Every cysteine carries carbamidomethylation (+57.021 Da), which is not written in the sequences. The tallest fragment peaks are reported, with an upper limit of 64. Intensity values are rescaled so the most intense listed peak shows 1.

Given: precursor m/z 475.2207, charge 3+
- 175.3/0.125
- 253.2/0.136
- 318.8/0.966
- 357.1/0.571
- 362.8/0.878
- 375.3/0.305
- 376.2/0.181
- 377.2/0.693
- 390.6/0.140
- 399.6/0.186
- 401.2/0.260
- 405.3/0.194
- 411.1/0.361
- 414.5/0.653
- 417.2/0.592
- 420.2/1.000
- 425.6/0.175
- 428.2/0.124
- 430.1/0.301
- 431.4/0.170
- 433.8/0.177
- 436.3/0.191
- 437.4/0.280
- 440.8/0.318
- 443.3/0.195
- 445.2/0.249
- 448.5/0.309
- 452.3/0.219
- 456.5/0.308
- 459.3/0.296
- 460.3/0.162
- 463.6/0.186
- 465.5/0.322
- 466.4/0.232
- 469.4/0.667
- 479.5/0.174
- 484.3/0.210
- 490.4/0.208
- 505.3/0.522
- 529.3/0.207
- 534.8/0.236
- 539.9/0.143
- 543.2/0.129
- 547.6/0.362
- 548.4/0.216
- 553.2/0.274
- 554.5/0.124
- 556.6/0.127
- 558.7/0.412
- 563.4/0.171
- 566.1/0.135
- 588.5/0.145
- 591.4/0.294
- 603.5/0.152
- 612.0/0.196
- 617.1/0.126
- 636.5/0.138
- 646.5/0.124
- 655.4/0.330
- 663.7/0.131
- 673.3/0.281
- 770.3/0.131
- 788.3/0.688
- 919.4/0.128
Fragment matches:
- 175.3: y1
- 377.2: y3
- 505.3: y4
- 253.2: y4^2
- 636.5: y5
- 318.8: y5^2
- 433.8: y7^2
- 490.4: y8^2
- 547.6: y9^2
- 612.0: y10^2
- 655.4: y11^2
- 456.5: y12^3
- 445.2: b5
- 673.3: b7
- 788.3: b8
- 919.4: b9
- 428.2: b5-NH3
- 770.3: b8-H2O
- 469.4: parent-H2O^3
Likeliest peptide: GGSKDLDDMKSDR (firm)
Mods: none; Elemental formula: C55H94N18O24S; Monoisotopic mass: 1422.6409 Da; Mass error: -0.4 ppm; Intensity explained: 35%; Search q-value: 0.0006; Protein match: D-beta-hydroxybutyrate dehydrogenase, mitochondrial (BDH1, A0ABM5G4F0); Position in protein: 99-111; Taxon: Pogona vitticeps; Order not shown by the fragments: S11-D12

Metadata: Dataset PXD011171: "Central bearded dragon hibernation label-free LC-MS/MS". The sample originates from Pogona vitticeps. Digestion protease: trypsin. Instrument | Orbitrap Fusion Lumos. MS2 resolution: low (0.5 m/z tolerance).